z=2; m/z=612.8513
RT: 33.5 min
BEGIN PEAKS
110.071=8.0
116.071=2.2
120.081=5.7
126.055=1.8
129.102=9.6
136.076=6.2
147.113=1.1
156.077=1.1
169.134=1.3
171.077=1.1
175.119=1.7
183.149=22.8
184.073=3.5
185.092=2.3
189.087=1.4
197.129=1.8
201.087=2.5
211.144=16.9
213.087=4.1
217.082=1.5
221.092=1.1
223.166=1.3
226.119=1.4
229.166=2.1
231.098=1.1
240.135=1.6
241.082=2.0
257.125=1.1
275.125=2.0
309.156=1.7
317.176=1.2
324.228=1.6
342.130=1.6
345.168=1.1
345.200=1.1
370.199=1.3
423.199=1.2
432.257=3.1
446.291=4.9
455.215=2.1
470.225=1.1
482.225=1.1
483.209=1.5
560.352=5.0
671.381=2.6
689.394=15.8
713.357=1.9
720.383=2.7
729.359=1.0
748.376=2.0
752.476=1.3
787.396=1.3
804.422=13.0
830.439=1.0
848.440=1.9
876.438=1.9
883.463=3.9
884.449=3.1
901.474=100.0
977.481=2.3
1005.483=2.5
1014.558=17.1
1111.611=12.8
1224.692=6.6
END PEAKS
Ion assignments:
| m/z | ion |
|---|---|
| 432.257 | y4 |
| 560.352 | y5 +K |
| 689.394 | y6 +E |
| 345.200 | y6 2+ |
| 804.422 | y7 +D |
| 901.474 | y8 +P |
| 1014.558 | y9 +L |
| 1111.611 | y10 +P |
| 211.144 | b2 +IP |
| 324.228 | b3 +L |
| 671.381 | y6-H2O |
| 787.396 | y7-NH3 |
| 883.463 | y8-H2O |
| 884.449 | y8-NH3 |
| 183.149 | a2 |
| 1224.692 | parent |
| 185.092 | internal PD-CO |
| 213.087 | internal PD |
| 342.130 | internal PDE |
| 455.215 | internal LPDE |
| 470.225 | internal PDEK |
| 713.357 | internal PDEKSR |
Suggested sequence: IPLPDEKSRVA
Estimated probability: 99%
Other candidates: -
Mods: none
Chemical formula: C54H93N15O17
Calculated monoisotopic mass: 1223.6874 Da
Precursor error: +0.5 ppm
Cleavages seen: 7 of 10
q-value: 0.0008
Species: Homo sapiens
Residues the ladder does not order: S8-A11

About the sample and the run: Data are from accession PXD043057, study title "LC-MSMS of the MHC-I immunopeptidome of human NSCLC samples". This sample is of Homo sapiens origin. The sample: material: lung tumor tissue; clinical group: non-small cell lung carcinoma; extract: MHC class I immunoprecipitation (W6/32), eluted peptides. No protease digestion was performed before the peptides were measured. MS/MS acquired on orbitrap.